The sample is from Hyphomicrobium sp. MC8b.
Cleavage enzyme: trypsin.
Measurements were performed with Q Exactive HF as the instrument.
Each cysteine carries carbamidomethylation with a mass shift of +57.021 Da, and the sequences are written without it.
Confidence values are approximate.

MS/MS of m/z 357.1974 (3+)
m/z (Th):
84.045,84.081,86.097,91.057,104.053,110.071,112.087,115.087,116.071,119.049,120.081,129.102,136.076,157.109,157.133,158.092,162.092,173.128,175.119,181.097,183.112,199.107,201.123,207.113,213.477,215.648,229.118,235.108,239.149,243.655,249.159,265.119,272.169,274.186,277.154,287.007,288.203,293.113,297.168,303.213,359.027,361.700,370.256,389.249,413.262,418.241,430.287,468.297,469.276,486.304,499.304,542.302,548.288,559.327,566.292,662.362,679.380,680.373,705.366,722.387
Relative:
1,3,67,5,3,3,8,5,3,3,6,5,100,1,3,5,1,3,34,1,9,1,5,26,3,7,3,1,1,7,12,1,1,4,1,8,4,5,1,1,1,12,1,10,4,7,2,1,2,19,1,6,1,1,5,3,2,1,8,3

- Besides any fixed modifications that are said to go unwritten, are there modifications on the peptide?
  None.

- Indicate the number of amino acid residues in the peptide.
  8 amino acid residues.

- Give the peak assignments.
  136.08 is immonium Y; 86.10 is immonium L/I; 175.12 is y1; 207.11 is a2; 249.16 is internal-YI-CO; 361.70 is y5++; 112.09 is immonium R-NH3; 705.37 is y5-NH3; 215.65 is y3++; 418.24 is y6++; 542.30 is y4-NH3; 201.12 is internal-EV-CO; 158.09 is y1-NH3; 293.11 is internal-YE; 413.26 is y3-NH3; 722.39 is y5; 229.12 is internal-EV; 430.29 is y3; 559.33 is y4; 265.12 is internal-YE-CO; 157.11 is y1-H2O; 235.11 is b2; 84.05 is immonium E-H2O; 277.15 is internal-YI

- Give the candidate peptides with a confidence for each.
  AYIYEVRR (confidence 0.98)

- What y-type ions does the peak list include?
  y1, y3, y4, y5 and y6.

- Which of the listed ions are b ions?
  b2.

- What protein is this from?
  Transcription termination/antitermination protein NusA (nusA, A0A1I7NTK1, Hyphomicrobium facile), residues 188 to 195.